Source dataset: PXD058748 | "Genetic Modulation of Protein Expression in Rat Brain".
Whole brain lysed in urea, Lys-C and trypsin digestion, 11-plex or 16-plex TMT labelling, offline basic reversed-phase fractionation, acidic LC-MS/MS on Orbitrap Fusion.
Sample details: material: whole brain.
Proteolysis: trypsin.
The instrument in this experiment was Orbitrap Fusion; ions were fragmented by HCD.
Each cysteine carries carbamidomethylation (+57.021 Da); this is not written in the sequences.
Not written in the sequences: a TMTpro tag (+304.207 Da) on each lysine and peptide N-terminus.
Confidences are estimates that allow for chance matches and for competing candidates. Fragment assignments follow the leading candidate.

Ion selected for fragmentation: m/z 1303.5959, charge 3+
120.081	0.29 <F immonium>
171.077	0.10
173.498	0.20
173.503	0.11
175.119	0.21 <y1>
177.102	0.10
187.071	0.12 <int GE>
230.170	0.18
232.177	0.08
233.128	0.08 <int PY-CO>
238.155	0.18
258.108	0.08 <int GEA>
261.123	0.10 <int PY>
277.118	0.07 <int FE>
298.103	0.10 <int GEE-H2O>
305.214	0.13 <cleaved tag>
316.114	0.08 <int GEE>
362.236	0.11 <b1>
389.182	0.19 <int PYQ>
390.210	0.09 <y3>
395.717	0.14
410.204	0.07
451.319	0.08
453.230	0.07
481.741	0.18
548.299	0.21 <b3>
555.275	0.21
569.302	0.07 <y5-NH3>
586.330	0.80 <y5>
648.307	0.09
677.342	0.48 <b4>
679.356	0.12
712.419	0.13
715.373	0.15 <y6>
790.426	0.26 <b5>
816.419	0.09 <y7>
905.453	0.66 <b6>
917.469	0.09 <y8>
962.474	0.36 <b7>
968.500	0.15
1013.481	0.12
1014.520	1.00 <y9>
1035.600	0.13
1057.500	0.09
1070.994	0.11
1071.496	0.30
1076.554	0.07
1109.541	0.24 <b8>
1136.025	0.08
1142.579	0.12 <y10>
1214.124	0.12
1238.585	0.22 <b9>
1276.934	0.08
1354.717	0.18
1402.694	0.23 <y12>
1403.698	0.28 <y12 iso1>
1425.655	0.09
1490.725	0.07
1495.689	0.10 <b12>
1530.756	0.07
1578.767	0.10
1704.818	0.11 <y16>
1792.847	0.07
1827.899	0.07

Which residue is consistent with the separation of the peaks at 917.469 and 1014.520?
The separation is 97.051, consistent with proline (P) at residue mass 97.053.

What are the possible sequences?
GGEELDGFEGEASSTSM[Oxidation]ISGASSPYQPTTEPVSQR
Confidence: confident

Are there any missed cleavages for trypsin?
It has none.

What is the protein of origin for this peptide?
CKLF-like MARVEL transmembrane domain containing 4 (Cmtm4, A0ABK0L8K2), residues 3 to 37.

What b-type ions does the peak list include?
b1, b3, b4, b5, b6, b7, b8, b9 and b12.